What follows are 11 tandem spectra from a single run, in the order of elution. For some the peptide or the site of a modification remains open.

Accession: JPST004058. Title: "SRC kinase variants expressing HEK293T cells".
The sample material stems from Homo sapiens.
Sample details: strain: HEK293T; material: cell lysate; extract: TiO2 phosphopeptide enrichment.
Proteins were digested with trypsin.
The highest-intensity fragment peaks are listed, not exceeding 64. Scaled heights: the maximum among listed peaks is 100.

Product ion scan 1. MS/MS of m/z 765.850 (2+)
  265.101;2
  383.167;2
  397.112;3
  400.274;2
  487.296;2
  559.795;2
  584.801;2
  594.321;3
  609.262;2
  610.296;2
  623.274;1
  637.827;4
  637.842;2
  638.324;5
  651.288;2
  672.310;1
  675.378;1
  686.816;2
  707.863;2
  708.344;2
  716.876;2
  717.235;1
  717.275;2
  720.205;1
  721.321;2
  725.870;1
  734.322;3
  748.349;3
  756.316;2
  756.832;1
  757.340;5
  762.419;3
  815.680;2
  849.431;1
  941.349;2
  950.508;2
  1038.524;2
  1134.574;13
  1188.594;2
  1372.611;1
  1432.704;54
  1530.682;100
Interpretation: ASAS[Phospho]PSTSSTSSRPK [99%]
Share of listed intensity explained: 60%
Peak assignments:
397.112 → b4
400.274 → y3
487.296 → y4
637.827 → y13-H3PO4++
638.324 → y13-H3PO4++ isotope
651.288 → y12++
675.378 → y6
686.816 → y13++
721.321 → y14-H2O++
756.832 → p-H2O++
757.340 → p-NH3++
762.419 → y7
849.431 → y8
950.508 → y9
1134.574 → y11
1372.611 → y13
1530.682 → p

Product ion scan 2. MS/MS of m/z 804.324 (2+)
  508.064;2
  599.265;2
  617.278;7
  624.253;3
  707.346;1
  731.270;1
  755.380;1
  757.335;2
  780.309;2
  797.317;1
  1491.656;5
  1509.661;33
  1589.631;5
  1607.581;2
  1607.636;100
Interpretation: RKGS[Phospho]DSS[Phospho]IPDEEK [50%]; else RKGS[Phospho]DS[Phospho]SIPDEEK [35%]; else another sequence or form [15%]
Localization is not certain.
Peak assignments (first sequence):
599.265 → y5-H2O
617.278 → y5
624.253 → b5
731.270 → b12++
780.309 → b7-H3PO4
1607.636 → p

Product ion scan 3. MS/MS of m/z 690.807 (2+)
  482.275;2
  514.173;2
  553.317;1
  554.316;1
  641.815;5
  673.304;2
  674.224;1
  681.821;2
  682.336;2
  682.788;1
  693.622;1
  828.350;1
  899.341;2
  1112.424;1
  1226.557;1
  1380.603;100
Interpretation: RLPDAHSDY[Phospho]AR [40%]; else RLPDAHS[Phospho]DYAR [20%]; else another sequence or form [40%]
Localization is not certain.
Peak assignments (first sequence):
482.275 → b4
553.317 → b5
641.815 → p-H3PO4++
674.224 → y5-NH3
899.341 → y7
1380.603 → p

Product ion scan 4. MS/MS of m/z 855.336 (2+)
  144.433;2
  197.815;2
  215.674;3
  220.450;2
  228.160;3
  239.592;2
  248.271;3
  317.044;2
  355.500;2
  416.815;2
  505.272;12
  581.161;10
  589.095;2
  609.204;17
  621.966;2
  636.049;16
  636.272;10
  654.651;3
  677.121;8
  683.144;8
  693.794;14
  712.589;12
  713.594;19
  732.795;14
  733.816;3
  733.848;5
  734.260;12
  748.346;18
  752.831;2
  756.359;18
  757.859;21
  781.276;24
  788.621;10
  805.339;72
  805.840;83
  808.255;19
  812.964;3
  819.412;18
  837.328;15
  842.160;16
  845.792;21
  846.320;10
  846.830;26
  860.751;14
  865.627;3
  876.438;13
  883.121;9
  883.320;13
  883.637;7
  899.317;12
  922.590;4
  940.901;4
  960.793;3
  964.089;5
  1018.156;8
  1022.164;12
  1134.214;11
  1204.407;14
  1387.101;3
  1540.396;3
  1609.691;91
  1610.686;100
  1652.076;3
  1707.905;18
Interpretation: S[Phospho]YFLT[Phospho]IPYEEC[Carbamidomethyl]K [25%]; else SY[Phospho]FLTIPY[Phospho]EEC[Carbamidomethyl]K [15%]; else SYFLT[Phospho]IPY[Phospho]EEC[Carbamidomethyl]K [10%]; else another sequence or form [50%]
Localization is not certain.
Peak assignments (first sequence):
846.320 → p-H2O++
846.830 → p-NH3++

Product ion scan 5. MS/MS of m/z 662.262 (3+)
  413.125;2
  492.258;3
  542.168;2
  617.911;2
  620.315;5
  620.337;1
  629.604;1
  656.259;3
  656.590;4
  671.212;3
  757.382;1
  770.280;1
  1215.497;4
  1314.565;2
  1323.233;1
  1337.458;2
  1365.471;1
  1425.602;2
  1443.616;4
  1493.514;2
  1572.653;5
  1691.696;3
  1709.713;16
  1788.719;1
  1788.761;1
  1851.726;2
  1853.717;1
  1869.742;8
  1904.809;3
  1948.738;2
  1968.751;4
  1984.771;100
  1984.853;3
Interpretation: DC[Carbamidomethyl]HEEVY[Phospho]AGSHQYPGR [98%]
Share of listed intensity explained: 90%
Peak assignments:
413.125 → b3
492.258 → y4
542.168 → b4
620.315 → y5
629.604 → p-H3PO4+++
656.259 → p-H2O+++
656.590 → p-NH3+++
671.212 → b5
757.382 → y6
770.280 → b6
1215.497 → y10
1314.565 → y11
1337.458 → a11
1365.471 → b11
1425.602 → y12-H2O
1443.616 → y12
1493.514 → b12
1572.653 → y13
1691.696 → y14-H2O
1709.713 → y14
1851.726 → y15-H2O
1869.742 → y15
1984.771 → p

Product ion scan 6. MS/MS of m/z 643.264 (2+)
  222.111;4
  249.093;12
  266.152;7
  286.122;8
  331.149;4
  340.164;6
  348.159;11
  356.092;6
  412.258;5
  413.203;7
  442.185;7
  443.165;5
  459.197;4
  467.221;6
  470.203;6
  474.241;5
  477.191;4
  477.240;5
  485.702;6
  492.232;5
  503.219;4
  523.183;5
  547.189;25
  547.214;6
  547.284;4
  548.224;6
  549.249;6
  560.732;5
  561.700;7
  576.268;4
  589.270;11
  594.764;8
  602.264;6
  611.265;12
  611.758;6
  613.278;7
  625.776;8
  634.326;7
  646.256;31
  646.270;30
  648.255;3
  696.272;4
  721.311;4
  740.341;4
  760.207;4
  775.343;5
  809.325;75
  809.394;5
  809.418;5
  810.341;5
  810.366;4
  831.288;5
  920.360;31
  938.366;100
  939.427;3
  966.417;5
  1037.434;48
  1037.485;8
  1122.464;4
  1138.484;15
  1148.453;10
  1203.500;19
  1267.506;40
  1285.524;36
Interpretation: M[Oxidation]TVEYVY[Phospho]ER [99%]
Share of listed intensity explained: 55%
Peak assignments:
249.093 → b2
348.159 → b3
413.203 → b4-CH4SO
459.197 → b4-H2O
547.189 → y3
560.732 → y8-H2O++
576.268 → b5-CH4SO
611.265 → p-CH4SO++
646.256 → y4
809.325 → y5
920.360 → y6-H2O
938.366 → y6
1037.434 → y7
1138.484 → y8
1285.524 → p

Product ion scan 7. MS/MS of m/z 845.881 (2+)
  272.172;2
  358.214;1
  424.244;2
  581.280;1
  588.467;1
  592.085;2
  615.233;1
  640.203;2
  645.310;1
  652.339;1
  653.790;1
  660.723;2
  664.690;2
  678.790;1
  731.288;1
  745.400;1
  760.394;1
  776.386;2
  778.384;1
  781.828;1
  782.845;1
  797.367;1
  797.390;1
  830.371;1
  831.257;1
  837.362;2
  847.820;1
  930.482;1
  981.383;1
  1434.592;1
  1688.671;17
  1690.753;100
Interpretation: KQTETEMLYGS[Phospho]APR [70%]; else KQTET[Phospho]EMLYGSAPR [10%]; else KQTETEMLY[Phospho]GSAPR [5%]
Localization is not certain.
Peak assignments (first sequence):
272.172 → y2
358.214 → b3
745.400 → y7-H3PO4
781.828 → y13++
830.371 → b7-H2O
837.362 → p-NH3++
1434.592 → y12
1690.753 → p

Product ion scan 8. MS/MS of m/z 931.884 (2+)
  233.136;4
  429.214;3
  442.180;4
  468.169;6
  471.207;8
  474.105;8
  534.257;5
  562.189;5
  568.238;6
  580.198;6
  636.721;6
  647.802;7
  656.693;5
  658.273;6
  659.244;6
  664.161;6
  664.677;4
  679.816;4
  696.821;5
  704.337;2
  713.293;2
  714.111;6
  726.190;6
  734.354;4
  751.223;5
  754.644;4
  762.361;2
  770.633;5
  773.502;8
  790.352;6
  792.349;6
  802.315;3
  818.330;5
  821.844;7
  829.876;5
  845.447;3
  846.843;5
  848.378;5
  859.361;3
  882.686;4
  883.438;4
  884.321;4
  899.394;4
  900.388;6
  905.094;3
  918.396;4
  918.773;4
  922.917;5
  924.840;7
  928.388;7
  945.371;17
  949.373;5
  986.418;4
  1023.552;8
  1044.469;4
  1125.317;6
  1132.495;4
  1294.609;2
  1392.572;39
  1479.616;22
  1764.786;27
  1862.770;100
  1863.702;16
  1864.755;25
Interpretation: GYYSPYSVSGSGSTAGS[Phospho]R [45%]; else GYYSPYSVSGSGS[Phospho]TAGSR [20%]; else GYYSPYSVSGS[Phospho]GSTAGSR [15%]; else GYYSPYSVSGSGST[Phospho]AGSR [10%]
Localization is not certain.
Peak assignments (first sequence):
534.257 → int. PYSVS
568.238 → b5
647.802 → y14-H3PO4++
704.337 → y8-H3PO4
713.293 → b6-H2O
802.315 → y8
818.330 → b7
821.844 → y16++
848.378 → y10-H3PO4
899.394 → b8-H2O
986.418 → b9-H2O
1294.609 → y14-H3PO4
1392.572 → y14
1479.616 → y15
1862.770 → p

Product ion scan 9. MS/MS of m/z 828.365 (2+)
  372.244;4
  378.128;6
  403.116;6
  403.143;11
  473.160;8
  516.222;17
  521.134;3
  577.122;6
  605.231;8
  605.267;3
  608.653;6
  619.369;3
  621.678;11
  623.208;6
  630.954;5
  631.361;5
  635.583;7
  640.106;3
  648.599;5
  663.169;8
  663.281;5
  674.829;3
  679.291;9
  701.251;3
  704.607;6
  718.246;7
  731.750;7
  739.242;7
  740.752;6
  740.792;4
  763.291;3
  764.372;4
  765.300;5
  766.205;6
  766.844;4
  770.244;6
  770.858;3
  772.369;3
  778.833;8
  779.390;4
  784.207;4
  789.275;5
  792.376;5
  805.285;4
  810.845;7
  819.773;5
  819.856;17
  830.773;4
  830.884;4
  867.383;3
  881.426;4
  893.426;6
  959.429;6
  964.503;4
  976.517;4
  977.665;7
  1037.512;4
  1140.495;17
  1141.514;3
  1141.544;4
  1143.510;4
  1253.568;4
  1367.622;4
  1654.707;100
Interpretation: C[Carbamidomethyl]QNIYLTTGY[Phospho]AGSK [90%]; else C[Carbamidomethyl]QNIYLTTGYAGS[Phospho]K [5%]
Localization is not certain.
Share of listed intensity explained: 24%
Peak assignments (first sequence):
403.143 → b3
516.222 → b4
605.231 → y5
679.291 → b5
763.291 → y7
764.372 → a6
792.376 → b6
819.856 → p-NH3++
893.426 → b7
959.429 → y9-H2O
1140.495 → y10
1253.568 → y11
1367.622 → y12

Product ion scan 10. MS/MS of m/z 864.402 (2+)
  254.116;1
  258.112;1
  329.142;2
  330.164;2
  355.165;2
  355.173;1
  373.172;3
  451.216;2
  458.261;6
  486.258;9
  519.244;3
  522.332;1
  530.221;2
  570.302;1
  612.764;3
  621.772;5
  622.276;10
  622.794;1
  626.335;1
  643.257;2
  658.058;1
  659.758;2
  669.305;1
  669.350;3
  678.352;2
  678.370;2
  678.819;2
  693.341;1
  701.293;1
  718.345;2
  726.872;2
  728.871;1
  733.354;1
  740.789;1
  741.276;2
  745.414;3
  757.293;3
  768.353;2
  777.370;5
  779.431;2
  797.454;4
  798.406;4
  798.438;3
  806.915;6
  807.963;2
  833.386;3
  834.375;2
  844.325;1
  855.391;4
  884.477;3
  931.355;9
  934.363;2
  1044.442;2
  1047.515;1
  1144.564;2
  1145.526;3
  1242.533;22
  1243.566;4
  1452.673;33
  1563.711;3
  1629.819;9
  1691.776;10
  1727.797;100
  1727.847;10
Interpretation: SSTPLPTISSS[Phospho]AENTR [55%]; else SSTPLPTISSSAENT[Phospho]R [40%]
Localization is not certain.
Peak assignments (first sequence):
258.112 → b3-H2O
355.165 → b4-H2O
373.172 → b4
458.261 → a5
486.258 → b5
522.332 → int. PLPTI
612.764 → y11-H2O++
621.772 → y11++
669.305 → y12-H2O++
757.293 → y6
768.353 → y14-H2O++
777.370 → y14++
779.431 → b8-H2O
797.454 → b8
833.386 → y8-H3PO4
844.325 → y7
855.391 → p-H2O++
884.477 → b9
931.355 → y8
1044.442 → y9
1047.515 → y10-H3PO4
1144.564 → y11-H3PO4
1242.533 → y11
1452.673 → y13
1727.797 → p

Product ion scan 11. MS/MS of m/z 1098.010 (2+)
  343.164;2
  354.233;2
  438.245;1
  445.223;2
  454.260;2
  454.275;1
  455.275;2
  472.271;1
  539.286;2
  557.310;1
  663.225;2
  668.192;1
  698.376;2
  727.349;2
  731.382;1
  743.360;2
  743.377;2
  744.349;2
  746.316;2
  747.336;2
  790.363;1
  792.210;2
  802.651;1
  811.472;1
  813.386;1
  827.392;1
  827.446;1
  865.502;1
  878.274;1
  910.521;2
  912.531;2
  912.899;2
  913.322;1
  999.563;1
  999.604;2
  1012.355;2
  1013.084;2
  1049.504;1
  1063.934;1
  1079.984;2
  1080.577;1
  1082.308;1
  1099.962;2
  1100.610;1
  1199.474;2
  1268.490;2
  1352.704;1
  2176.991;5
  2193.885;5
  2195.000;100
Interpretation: LGSLTPEIVSTPSS[Phospho]PEEEDK [80%]; else another sequence or form [20%]
Peak assignments:
454.260 → b5-H2O
472.271 → b5
698.376 → b7
746.316 → y6
811.472 → b8
813.386 → y15-H3PO4++
910.521 → b9
912.899 → y16++
913.322 → y7
1080.577 → b11-H2O
2195.000 → p